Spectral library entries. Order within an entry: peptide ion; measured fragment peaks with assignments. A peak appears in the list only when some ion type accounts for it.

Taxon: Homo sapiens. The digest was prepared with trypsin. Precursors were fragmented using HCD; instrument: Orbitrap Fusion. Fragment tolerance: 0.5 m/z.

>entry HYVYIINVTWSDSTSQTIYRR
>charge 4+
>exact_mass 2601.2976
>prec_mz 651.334
|| m/e || I(rel) || Ion ||
|| 159.1 || 0.102 || imm. W ||
|| 175.1 || 0.043 || y1 ||
|| 273.2 || 0.024 || a2 ||
|| 282.2 || 0.022 || b4^2 ||
|| 301.3 || 0.048 || b2 ||
|| 382.2 || 0.033 || b3-H2O ||
|| 395.3 || 0.066 || b6^2 ||
|| 400.2 || 0.053 || b3 ||
|| 452.3 || 0.057 || b7^2 ||
|| 501.8 || 0.045 || b8^2 ||
|| 552.5 || 0.063 || b9^2 ||
|| 556.2 || 0.095 || y9^2 ||
|| 563.3 || 0.148 || b4 ||
|| 614.1 || 0.139 || y10^2 ||
|| 647.2 || 0.123 || precursor-H2O^4 ||
|| 657.5 || 0.527 || y11^2 ||
|| 676.4 || 0.388 || b5 ||
|| 677.3 || 0.149 || b5+i ||
|| 750.6 || 0.791 || y12^2 ||
|| 789.5 || 0.128 || b6 ||
|| 790.4 || 0.069 || b6+i ||
|| 801.1 || 1.000 || y13^2 ||
|| 850.6 || 0.238 || y14^2 ||
|| 903.4 || 0.214 || b7 ||
|| 904.5 || 0.083 || b7+i ||
|| 907.7 || 0.426 || y15^2 ||
|| 1002.6 || 0.043 || b8 ||
|| 1003.6 || 0.020 || b8+i ||
|| 1085.6 || 0.030 || b9-H2O ||
|| 1086.6 || 0.033 || b9-NH3 ||
|| 1103.7 || 0.018 || b9 ||
|| 1104.5 || 0.011 || b9+i ||
//
ID confidence: 0.99

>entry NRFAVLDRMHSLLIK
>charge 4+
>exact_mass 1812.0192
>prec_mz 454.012
|| m/e || I(rel) || Ion ||
|| 129.1 || 0.345 || y1-H2O ||
|| 147.1 || 0.454 || y1 ||
|| 245.2 || 0.110 || b4^2 ||
|| 260.2 || 0.220 || y2 ||
|| 271.2 || 0.182 || b2 ||
|| 373.3 || 0.198 || y3 ||
|| 418.2 || 0.434 || b3 ||
|| 443.3 || 0.537 || b11^3 ||
|| 449.8 || 0.920 || precursor-H2O^4 ||
|| 489.3 || 0.911 || b4 ||
|| 552.4 || 0.399 || b9^2 ||
|| 557.0 || 0.498 || y9^2 ||
|| 588.3 || 0.315 || b5 ||
|| 613.5 || 1.000 || y10^2 ||
|| 620.7 || 0.278 || b10^2 ||
|| 664.3 || 0.262 || b11^2 ||
|| 721.0 || 0.466 || b12^2 ||
|| 768.6 || 0.127 || b13-H2O^2 ||
|| 777.3 || 0.260 || b13^2 ||
|| 816.4 || 0.067 || b7 ||
|| 817.3 || 0.036 || b7+i ||
//
ID confidence: 0.99